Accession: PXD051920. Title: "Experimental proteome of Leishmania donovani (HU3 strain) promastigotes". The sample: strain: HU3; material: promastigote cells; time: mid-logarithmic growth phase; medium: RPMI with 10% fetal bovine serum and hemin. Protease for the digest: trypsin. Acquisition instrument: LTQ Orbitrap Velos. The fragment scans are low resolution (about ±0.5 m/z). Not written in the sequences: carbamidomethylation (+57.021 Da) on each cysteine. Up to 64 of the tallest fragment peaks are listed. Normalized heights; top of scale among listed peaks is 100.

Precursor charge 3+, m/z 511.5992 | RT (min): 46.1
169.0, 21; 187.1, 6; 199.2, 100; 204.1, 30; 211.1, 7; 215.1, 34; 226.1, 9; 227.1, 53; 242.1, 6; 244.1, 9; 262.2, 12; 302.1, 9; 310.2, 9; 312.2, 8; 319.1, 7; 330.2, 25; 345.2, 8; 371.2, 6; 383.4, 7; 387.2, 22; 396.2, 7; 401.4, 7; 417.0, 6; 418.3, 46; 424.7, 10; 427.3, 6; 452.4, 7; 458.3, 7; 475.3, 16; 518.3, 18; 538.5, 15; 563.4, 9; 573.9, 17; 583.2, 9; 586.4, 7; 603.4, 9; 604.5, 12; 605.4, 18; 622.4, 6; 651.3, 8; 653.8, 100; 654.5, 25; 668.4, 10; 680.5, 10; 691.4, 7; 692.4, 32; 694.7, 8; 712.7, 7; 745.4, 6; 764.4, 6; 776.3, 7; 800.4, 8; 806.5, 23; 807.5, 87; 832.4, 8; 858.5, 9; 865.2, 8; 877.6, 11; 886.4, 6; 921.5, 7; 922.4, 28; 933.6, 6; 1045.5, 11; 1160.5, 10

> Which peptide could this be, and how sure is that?
LICAAATSTRPEDK (99%)

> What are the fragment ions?
m/z 199.2: a2
m/z 227.1: b2
m/z 244.1: y2-H2O
m/z 262.2: y2
m/z 312.2: y8+++
m/z 387.2: b3
m/z 417.0: y7++
m/z 458.3: b4
m/z 538.5: y10++
m/z 573.9: y11++
m/z 653.8: y12++
m/z 745.4: y6
m/z 832.4: y7
m/z 933.6: y8
m/z 1045.5: b10